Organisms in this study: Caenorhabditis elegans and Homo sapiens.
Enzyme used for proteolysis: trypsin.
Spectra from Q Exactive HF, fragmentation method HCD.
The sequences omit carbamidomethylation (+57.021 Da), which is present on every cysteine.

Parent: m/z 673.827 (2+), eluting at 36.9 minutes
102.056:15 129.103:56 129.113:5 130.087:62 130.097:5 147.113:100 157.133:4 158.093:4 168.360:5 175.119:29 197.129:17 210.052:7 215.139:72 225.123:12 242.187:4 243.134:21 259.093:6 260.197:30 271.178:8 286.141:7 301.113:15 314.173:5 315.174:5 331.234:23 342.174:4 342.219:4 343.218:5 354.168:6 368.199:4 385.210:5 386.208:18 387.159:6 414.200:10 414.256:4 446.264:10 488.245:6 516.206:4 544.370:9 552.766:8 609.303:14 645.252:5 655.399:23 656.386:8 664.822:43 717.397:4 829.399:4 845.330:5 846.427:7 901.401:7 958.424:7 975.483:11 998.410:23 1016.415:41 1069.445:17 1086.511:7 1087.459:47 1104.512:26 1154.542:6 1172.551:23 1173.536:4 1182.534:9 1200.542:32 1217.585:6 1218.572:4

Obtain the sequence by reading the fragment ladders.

With a charge of 2+, the precursor at m/z 673.827 amounts to 1345.639 Da as a neutral molecule.

Reading the y ions from the C-terminus, with water plus a proton (19.018) as the start:
y1 147.113: +128.095 = K
y2 260.197: +113.084 = L/I
y3 331.234: +71.037 = A
y4 446.264: +115.030 = D
y6 717.397: +271.133 = a mass that would fit D + R
y7 846.427: +129.030 = E
y8 975.483: +129.056 = E
y9 1104.512: +129.029 = E
y10 1217.585: +113.073 = L/I
Interval from the last y ion to the full peptide (MH+): 129.06 = E

b ions, from the N-terminus, starting at a proton (1.007):
b2 243.134: +242.127 = a mass that would fit E + L/I, or K + N
b(n) 901.401: +658.267 = a stretch of undetermined residues
b(n) 1016.415: +115.014 = D
b(n) 1087.459: +71.044 = A
b(n) 1200.542: +113.083 = L/I
Final b -> MH+ less water: 128.09 = K

These steps get as far as ELEEE[271.133]DALK, leaving the gaps open. Mass does not tell L from I, so L stands for either.

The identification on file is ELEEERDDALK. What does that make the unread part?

The gap of 271.133 is RD, calculated 271.128.
Its calculated mass is 1345.636 Da, and the precursor gives 1345.639.

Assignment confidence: very high
Peak annotations: a1 at 102.056, y1-H2O at 129.103, R immonium at 129.113, y1-NH3 at 130.087, y1 at 147.113, a2 at 215.139, b2-H2O at 225.123, y2-H2O at 242.187, b2 at 243.134, internal EE at 259.093, y2 at 260.197, y3 at 331.234, b3-H2O at 354.168, y4 at 446.264, y8^2+ at 488.245, internal ERDD at 516.206, y9^2+ at 552.766, y10^2+ at 609.303, p-H2O^2+ at 664.822, y6 at 717.397, y7-NH3 at 829.399, y7 at 846.427, b7 at 901.401, y8 at 975.483, b8-H2O at 998.410, b8 at 1016.415, b9-H2O at 1069.445, y9-H2O at 1086.511, b9 at 1087.459, y9 at 1104.512, a10 at 1172.551, b10-H2O at 1182.534, b10 at 1200.542, y10 at 1217.585